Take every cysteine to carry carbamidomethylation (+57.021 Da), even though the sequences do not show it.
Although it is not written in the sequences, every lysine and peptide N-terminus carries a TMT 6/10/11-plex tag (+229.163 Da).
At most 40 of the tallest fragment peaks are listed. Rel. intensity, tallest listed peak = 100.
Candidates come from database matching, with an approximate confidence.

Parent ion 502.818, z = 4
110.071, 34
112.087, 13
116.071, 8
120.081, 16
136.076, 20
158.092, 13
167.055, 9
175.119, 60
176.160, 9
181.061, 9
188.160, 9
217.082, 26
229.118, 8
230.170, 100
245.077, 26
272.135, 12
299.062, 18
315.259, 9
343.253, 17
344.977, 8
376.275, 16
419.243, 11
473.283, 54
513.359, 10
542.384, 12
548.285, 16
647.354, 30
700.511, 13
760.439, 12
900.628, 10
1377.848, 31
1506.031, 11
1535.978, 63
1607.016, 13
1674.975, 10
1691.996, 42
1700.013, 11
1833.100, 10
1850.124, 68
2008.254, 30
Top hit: LKISYKDAINR 99%
Molecular formula: C83[13C]12H161N20[15N]3O23; Share of listed intensity explained: 48%; Bond coverage: 6 of 10; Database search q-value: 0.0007; Protein: Desmoplakin (DSP, P15924); Observed mass: 2007.243 Da; Residues the ladder does not order: I3-S4, Y5-D7, I9-N10
Peak assignments:
230.170,intact tag
1535.978,b7
175.119,y1
473.283,y4
2008.254,prec
136.076,imm. Y
343.253,b1
158.092,y1-NH3
700.511,b2
112.087,imm. R-NH3
1607.016,b8
272.135,y2-NH3
900.628,b4
315.259,a1

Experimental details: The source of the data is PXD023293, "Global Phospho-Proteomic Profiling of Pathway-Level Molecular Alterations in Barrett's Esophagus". Material from Homo sapiens was analysed. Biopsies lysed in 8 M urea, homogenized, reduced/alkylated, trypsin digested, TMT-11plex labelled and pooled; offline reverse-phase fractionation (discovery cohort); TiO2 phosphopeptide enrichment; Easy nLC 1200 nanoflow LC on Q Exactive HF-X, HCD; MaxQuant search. Experimental condition: material: esophageal biopsy; multiplexed: Barrett's esophagus, paired adjacent normal and non-Barrett's control biopsies. Proteins were digested with trypsin. Acquisition was done on Q Exactive HF-X. Charge deconvolution was applied to those fragments whose charge was readable.